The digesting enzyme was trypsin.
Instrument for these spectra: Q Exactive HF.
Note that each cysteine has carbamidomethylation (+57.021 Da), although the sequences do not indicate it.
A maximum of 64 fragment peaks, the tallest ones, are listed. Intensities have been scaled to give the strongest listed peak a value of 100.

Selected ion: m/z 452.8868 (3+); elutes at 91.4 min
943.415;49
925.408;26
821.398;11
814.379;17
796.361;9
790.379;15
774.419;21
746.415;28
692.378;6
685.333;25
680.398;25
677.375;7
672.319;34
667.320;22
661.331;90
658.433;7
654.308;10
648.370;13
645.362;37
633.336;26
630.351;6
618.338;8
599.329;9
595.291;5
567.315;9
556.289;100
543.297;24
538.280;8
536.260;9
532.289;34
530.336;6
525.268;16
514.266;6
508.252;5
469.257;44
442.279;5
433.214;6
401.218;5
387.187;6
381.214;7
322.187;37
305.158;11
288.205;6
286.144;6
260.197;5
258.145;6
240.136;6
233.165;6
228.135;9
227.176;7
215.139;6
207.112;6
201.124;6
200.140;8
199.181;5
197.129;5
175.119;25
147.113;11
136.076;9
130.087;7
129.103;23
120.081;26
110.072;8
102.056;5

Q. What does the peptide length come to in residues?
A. It has 11 residues.

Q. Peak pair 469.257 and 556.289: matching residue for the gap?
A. Spacing 87.032 -> serine (S), residue mass 87.032.

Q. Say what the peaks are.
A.
ion	m/z
imm E	102.06
imm F	120.08
y1	175.12
a3	258.15
b3	286.14
y2-NH3	305.16
y2	322.19
internal-KEE	387.19
y3	469.26
b5-H2O	525.27
y8 2+	536.26
y4-H2O	538.28
y4	556.29
b6-H2O	654.31
y5-H2O	667.32
b6	672.32
y5	685.33
y6-H2O	796.36
y6	814.38
y7-H2O	925.41
y7	943.42

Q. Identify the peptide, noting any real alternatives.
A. DGLKEEESFFR (near certain, 99%)

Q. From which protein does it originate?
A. Dynamin-like protein, putative (BN1205_109310, A0A0F7V6G7, Toxoplasma gondii), residues 272 to 282; it is shared, with other genes numbering 1.